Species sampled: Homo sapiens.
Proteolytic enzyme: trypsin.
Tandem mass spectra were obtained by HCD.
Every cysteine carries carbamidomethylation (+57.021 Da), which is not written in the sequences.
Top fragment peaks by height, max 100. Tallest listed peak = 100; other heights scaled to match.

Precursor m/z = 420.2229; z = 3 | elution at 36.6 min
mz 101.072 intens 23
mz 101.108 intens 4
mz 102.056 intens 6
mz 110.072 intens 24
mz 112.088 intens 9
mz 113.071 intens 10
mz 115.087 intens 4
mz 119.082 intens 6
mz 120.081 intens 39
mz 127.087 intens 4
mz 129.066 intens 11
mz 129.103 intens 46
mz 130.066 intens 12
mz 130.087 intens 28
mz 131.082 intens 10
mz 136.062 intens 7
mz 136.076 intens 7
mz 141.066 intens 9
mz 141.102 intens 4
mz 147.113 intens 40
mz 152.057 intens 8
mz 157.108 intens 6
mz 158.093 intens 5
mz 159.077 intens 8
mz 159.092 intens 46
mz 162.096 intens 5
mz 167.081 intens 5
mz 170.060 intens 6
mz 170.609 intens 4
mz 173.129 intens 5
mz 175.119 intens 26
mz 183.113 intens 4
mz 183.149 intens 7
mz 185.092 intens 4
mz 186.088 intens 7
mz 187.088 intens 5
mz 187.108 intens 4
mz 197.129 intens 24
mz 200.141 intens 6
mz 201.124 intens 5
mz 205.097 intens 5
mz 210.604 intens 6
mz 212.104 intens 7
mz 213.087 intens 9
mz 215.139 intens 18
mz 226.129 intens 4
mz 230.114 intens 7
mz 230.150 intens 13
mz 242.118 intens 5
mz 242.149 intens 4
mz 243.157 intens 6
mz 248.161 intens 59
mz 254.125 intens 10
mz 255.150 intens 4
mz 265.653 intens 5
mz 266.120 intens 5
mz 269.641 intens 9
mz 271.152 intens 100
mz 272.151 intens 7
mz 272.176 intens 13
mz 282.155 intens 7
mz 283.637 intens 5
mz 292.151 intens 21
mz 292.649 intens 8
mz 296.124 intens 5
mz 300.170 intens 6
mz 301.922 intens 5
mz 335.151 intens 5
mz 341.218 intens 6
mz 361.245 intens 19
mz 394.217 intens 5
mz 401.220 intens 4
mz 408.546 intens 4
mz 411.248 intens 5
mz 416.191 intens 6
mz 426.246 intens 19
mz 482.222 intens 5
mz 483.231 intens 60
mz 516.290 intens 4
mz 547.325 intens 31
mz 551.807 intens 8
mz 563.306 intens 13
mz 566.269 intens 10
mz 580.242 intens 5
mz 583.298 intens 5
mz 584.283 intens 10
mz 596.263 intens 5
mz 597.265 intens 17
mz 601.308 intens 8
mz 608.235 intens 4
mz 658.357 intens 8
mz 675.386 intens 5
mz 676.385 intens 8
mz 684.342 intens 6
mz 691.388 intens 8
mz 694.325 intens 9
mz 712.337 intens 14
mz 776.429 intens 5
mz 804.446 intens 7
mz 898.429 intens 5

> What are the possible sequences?
RNPDTQWITK (firm)

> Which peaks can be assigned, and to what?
{"147.113": "y1", "248.161": "y2", "361.245": "y3", "547.325": "y4", "675.386": "y5", "776.429": "y6", "271.152": "b2", "483.231": "b4", "242.118": "b4^2", "584.283": "b5", "712.337": "b6", "898.429": "b7", "129.103": "y1-H2O", "130.087": "y1-NH3", "230.150": "y2-H2O", "265.653": "y4-NH3^2", "658.357": "y5-NH3", "254.125": "b2-NH3", "566.269": "b5-H2O", "283.637": "b5-H2O^2", "694.325": "b6-H2O", "243.157": "a2", "684.342": "a6", "185.092": "int PD-CO", "197.129": "int IT-H2O", "212.104": "int NP", "213.087": "int PD", "215.139": "int IT", "230.114": "int TQ", "272.176": "int WI-CO", "300.170": "int WI", "401.220": "int WIT", "416.191": "int TQW", "101.072": "imm Q", "101.108": "imm K", "112.088": "imm R-NH3", "159.092": "imm W"}